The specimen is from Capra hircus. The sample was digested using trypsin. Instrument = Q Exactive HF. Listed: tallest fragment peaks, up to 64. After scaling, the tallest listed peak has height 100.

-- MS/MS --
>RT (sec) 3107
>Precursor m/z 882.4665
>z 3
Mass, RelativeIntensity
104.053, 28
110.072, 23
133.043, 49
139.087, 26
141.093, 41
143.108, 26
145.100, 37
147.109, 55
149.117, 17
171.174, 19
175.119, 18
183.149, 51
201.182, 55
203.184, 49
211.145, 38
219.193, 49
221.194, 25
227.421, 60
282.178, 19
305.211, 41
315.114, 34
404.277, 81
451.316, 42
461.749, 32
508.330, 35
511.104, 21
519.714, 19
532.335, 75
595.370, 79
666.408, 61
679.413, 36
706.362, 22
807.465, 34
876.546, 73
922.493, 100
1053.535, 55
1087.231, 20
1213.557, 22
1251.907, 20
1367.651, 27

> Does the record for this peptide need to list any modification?
Yes; an iTRAQ 8-plex tag on the N-terminus, carbamidomethylation on C7 and an iTRAQ 8-plex tag on K19.

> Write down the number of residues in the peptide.
19 residues long.

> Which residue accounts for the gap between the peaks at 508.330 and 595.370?
Measured gap 87.040 versus residue mass 87.032: a match to serine (S).

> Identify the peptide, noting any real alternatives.
[iTRAQ8plex]-VQFQDMC[Carbamidomethyl]ATIGVDPLASGK[iTRAQ8plex] (confidence 99%)

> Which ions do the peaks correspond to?
922.493 = b5 | 404.277 = b1 | 595.370 = y3 | 532.335 = b2 | 876.546 = y6 | 666.408 = y4 | 1053.535 = b6 | 183.149 = int PL-CO | 133.043 = Imm-C(cam) | 451.316 = y1 | 305.211 = cleaved tag | 211.145 = int PL | 679.413 = b3 | 508.330 = y2 | 807.465 = b4 | 104.053 = Imm-M | 1367.651 = b9-H2O | 1213.557 = b7

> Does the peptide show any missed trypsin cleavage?
No.

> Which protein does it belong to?
Vacuolar-sorting protein SNF8 (A0A8C2SI39), residues 179 to 197; number of other genes with the same peptide: 3.

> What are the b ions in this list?
b1, b2, b3, b4, b5, b6 and b7.

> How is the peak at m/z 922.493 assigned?
That's b5 at m/z 922.493, in other words the first 5 residues (VQFQD), charge 1+.